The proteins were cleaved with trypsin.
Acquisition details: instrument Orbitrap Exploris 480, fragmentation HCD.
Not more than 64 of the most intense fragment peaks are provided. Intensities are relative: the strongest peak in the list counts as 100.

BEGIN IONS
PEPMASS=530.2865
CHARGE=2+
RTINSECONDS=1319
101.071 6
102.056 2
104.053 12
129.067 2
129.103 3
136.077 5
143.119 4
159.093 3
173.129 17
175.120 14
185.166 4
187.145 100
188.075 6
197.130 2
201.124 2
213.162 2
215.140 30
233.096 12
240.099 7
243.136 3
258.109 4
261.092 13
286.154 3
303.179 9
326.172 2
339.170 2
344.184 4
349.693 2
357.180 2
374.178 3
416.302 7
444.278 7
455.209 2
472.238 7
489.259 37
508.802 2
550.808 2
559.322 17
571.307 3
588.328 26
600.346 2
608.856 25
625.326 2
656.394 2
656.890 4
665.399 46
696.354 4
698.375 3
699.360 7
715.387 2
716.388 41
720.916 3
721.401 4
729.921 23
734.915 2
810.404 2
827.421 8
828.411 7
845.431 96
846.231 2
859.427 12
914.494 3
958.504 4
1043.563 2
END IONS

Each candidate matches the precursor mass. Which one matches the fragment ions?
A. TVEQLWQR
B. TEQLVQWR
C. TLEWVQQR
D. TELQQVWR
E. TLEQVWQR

E; TLEQVWQR. Matched ions (b and y): 7 for A, 7 for B, 7 for C, 7 for D and 10 for E.

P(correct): 0.99
Peak identities: {"a2+": 187.145, "y6+": 845.431, "y5+": 716.388, "y3+": 489.259, "b2+": 215.140, "y4+": 588.328, "y1+": 175.120, "y2+": 303.179, "y6-H2O+": 827.421, "y6-NH3+": 828.411, "b4+": 472.238, "int(EQ-H2O)": 240.099, "y5-NH3+": 699.360, "Q immonium": 101.071, "int(EQ)": 258.109, "b3+": 344.184, "int(LE)": 243.136, "y2-NH3+": 286.154, "b5+": 571.307, "W immonium": 159.093, "int(EQV-H2O)": 339.170, "int(EQV)": 357.180, "E immonium": 102.056, "b3-H2O+": 326.172, "b2-H2O+": 197.130}